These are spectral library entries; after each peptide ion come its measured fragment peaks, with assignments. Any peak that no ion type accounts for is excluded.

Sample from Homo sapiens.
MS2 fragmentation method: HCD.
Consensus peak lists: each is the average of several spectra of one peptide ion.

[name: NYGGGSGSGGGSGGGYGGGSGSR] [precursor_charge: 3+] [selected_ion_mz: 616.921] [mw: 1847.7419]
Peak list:
- 127.050  2 = int GS-H2O
- 136.075  63 = Imm-Y
- 145.060  3 = int GS
- 158.092  1 = y1-NH3
- 172.071  8 = int GGG
- 175.118  7 = y1
- 184.071  5 = int GGS-H2O
- 193.097  14 = int YG-CO
- 202.081  4 = int GGS
- 221.091  3 = int YG
- 251.622  1 = y6-H2O++
- 259.103  4 = int GGGS
- 278.113  1 = b2
- 307.139  2 = a3
- 319.172  7 = y3
- 370.668  3 = y8++
- 406.204  6 = y4
- 463.225  12 = y5
- 520.246  28 = y6
- 559.257  1 = y7-H2O
- 577.267  100 = y7
- 740.332  13 = y8
- 797.352  11 = y9
- 854.373  11 = y10
- 911.394  12 = y11
- 998.428  1 = y12
- 1091.413  3 = b15-H2O
END
Estimated probability: 99%

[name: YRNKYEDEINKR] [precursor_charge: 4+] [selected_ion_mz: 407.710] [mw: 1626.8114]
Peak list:
- 136.076  100 = Imm-Y
- 158.092  8 = y1-NH3
- 175.119  53 = y1
- 217.082  6 = int ED-CO
- 227.066  5 = int ED-H2O
- 245.077  9 = int ED
- 265.118  10 = int YE-CO
- 293.113  7 = int YE
- 303.146  13 = b2-NH3
- 303.213  23 = y2
- 320.172  9 = b2
- 321.190  10 = y5-H2O++
- 354.184  11 = b5-H2O++
- 354.680  9 = b5-NH3++
- 363.189  8 = b5++
- 387.711  12 = y6++
- 399.244  7 = y3-H2O
- 400.229  16 = y3-NH3
- 403.455  4 = precursor-NH3++++
- 403.702  4 = precursor-NH3++++ isotope
- 417.257  49 = y3
- 427.711  8 = b6++
- 434.216  12 = b3
- 443.227  19 = y7-H2O++
- 476.714  4 = b7-NH3++
- 485.224  19 = b7++
- 530.340  11 = y4
- 549.746  8 = b8++
- 562.309  16 = b4
- 659.386  7 = y5
- 774.409  9 = y6
END
Estimated probability: 99%